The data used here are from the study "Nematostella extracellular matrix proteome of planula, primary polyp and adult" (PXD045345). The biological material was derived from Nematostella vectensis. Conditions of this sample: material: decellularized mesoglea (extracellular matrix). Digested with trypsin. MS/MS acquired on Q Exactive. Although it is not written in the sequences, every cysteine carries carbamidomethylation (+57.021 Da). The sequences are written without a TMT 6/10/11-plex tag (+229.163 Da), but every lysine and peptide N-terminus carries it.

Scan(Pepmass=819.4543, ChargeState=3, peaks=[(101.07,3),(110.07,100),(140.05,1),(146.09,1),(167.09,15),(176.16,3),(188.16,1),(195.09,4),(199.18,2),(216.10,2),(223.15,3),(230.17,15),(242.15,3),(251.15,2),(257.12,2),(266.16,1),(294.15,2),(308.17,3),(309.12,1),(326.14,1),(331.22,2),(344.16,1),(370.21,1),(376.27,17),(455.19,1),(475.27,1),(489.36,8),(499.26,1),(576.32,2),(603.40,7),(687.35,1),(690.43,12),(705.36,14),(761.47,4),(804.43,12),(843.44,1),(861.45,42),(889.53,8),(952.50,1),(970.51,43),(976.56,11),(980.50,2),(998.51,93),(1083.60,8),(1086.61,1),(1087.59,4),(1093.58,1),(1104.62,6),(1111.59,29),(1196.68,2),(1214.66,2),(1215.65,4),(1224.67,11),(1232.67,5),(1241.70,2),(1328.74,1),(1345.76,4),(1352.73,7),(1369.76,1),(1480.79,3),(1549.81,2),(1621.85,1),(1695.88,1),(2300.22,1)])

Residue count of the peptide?
20 residues.

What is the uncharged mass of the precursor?
With 1.00728 as the proton mass, (m/z − 1.00728) × 3 = 2455.341 Da.

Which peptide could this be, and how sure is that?
TGSTEVGHIIQQSAGASNLK (99%)

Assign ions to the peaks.
  110.07 H immonium
  998.51 b8
  970.51 a8
  861.45 b7
  1111.59 b9
  376.27 y1
  230.17 whole tag
  167.09 internal-GH-CO
  705.36 b5
  690.43 y4
  804.43 b6
  976.56 y8
  1224.67 b10
  889.53 y7
  1083.60 a9
  489.36 y2
  1352.73 b11
  603.40 y3
  1104.62 y9
  1232.67 y10
  761.47 y5
  1345.76 y11
  1215.65 y10-NH3
  195.09 internal-GH
  1087.59 y9-NH3
  1480.79 b12
  242.15 internal-IQ
  101.07 Q immonium
  308.17 internal-GHI
  223.15 internal-HI-CO
  251.15 internal-HI
  257.12 internal-QQ
  1196.68 a10
  980.50 b8-H2O
  1214.66 y10-H2O
  576.32 b4
  331.22 b1
  1549.81 b13-H2O
  294.15 internal-VGH
  216.10 internal-QS
  475.27 b3
  1093.58 b9-H2O
  687.35 b5-H2O
  326.14 internal-QQS-H2O
  1695.88 b15
  1328.74 y11-NH3
  1086.61 y9-H2O
  344.16 internal-QQS
  843.44 b7-H2O
  370.21 internal-IQQ

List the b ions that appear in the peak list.
b1, b3, b4, b5, b6, b7, b8, b9, b10, b11, b12 and b15.